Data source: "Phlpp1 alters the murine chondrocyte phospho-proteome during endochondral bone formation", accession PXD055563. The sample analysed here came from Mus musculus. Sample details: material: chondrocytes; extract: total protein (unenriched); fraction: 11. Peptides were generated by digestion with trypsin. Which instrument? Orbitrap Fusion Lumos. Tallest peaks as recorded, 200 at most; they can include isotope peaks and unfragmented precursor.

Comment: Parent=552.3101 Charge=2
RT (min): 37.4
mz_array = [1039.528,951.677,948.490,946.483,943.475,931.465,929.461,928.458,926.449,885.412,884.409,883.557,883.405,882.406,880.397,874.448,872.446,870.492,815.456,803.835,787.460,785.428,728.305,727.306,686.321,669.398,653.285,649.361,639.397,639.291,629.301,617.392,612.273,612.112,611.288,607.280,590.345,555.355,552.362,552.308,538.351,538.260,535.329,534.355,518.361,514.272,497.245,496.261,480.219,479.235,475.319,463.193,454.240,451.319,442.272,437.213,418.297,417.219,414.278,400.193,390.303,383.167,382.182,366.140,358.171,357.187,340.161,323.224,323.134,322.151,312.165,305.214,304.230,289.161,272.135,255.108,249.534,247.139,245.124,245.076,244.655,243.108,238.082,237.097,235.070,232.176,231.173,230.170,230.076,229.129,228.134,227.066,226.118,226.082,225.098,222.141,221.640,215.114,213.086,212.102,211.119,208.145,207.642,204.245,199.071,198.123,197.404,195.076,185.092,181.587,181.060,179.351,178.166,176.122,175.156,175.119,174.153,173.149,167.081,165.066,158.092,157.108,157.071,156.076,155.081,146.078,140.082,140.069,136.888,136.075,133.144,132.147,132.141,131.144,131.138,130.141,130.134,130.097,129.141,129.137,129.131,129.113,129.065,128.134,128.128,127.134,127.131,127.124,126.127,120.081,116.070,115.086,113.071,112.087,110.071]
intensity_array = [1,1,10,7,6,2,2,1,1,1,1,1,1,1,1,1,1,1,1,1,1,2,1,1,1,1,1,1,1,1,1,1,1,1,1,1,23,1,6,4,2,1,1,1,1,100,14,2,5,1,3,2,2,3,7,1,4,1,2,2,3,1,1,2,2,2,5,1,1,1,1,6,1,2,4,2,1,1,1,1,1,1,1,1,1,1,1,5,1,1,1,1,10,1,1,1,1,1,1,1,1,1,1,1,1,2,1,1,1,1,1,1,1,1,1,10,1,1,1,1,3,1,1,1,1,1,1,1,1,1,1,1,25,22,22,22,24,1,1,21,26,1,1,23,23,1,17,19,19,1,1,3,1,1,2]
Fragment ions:
- 112.087: R-NH3 immonium
- 126.127: reporter
- 127.124: reporter
- 127.131: reporter
- 127.134: reporter
- 128.128: reporter
- 128.134: reporter
- 129.113: R immonium
- 129.131: reporter
- 129.137: reporter
- 129.141: reporter
- 130.134: reporter
- 130.141: reporter
- 131.138: reporter
- 131.144: reporter
- 132.141: reporter
- 132.147: reporter
- 133.144: reporter
- 157.108: y1-H2O
- 158.092: y1-NH3
- 175.119: y1
- 176.122: y1 13C
- 185.092: internal-DP-CO
- 198.123: internal-PQ-CO
- 213.086: internal-DP
- 215.114: internal-QN-CO
- 226.118: internal-PQ
- 243.108: internal-QN
- 272.135: y2-NH3
- 289.161: y2
- 305.214: tag ion
- 340.161: internal-PQN
- 390.303: a1
- 400.193: y3-NH3
- 417.219: y3
- 418.297: b1
- 475.319: b2
- 496.261: y4-H2O
- 497.245: y4-NH3
- 514.272: y4
- 552.308: p++
- 590.345: b3
- 611.288: y5-H2O
- 612.273: y5-NH3
- 629.301: y5
- 686.321: y6
- 787.460: a5
- 815.456: b5
Peptide call: (tmtpro)-LGDPQNR (confident)
PTMs: a TMTpro tag on the N-terminus
Theoretical neutral mass: 1102.6056 Da
Share of listed intensity explained: 79%
Observed mass: 1102.606 Da
Order not shown by the fragments: none